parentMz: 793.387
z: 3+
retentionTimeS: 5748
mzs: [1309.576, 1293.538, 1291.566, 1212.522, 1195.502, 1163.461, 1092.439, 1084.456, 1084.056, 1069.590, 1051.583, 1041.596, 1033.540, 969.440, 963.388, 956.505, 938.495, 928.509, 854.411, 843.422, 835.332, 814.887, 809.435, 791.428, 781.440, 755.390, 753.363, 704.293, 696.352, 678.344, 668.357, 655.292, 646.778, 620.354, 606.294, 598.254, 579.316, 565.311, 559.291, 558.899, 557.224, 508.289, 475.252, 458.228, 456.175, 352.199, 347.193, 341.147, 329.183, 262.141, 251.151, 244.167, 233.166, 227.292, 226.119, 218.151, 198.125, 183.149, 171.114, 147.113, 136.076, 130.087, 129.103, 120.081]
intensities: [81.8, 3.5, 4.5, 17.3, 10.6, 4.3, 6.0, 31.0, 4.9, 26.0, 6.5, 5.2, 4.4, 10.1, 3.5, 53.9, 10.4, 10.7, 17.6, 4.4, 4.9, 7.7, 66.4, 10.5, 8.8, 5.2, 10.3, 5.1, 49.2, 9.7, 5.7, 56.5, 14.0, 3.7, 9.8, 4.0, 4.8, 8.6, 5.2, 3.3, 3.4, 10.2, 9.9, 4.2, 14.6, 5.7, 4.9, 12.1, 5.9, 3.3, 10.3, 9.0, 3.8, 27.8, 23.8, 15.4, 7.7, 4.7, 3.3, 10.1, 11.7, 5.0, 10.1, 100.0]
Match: LHTGVGMIFLPQDDTFMQEAK
Posterior probability: 0.99
Chemical formula: C106H164N26O32S2
Theoretical neutral mass: 2377.1446 Da
Explained intensity: 86%
Cleavages seen: 18 of 20
Measured neutral mass: 2377.139 Da
Residues the ladder does not order: L1-H2, G4-V5
Peak annotations: {"120.08": "F immonium", "129.10": "y1-H2O", "130.09": "y1-NH3", "147.11": "y1", "198.13": "int(PQ-CO)", "218.15": "y2", "226.12": "int(PQ)", "251.15": "b2", "329.18": "y3-H2O", "341.15": "int(PQD)", "347.19": "y3", "352.20": "b3", "456.18": "int(PQDD)", "458.23": "y4-NH3", "475.25": "y4", "508.29": "b5", "557.22": "int(PQDDT)", "565.31": "b6", "598.25": "y10-NH3^2", "606.29": "y5", "646.78": "y11-NH3^2", "655.29": "y11^2", "668.36": "a7", "678.34": "b7-H2O", "696.35": "b7", "704.29": "int(PQDDTF)", "753.36": "y6", "781.44": "a8", "791.43": "b8-H2O", "809.44": "b8", "854.41": "y7", "928.51": "a9", "938.50": "b9-H2O", "956.51": "b9", "969.44": "y8", "1041.60": "a10", "1051.58": "b10-H2O", "1069.59": "b10", "1084.46": "y9", "1195.50": "y10-NH3", "1212.52": "y10", "1291.57": "y11-H2O", "1309.58": "y11"}

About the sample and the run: Organism: Arabidopsis thaliana. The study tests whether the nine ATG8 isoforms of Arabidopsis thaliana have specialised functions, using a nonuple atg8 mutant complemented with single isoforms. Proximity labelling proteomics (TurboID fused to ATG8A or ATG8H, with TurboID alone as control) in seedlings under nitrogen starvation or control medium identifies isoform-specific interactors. The sample: strain: Col-0; material: seedlings, 7-day-old; extract: streptavidin pull-down of biotinylated proteins, on-bead trypsin digest. The peptides result from digestion with trypsin. Fragmentation by HCD; spectra measured on Orbitrap Exploris 480.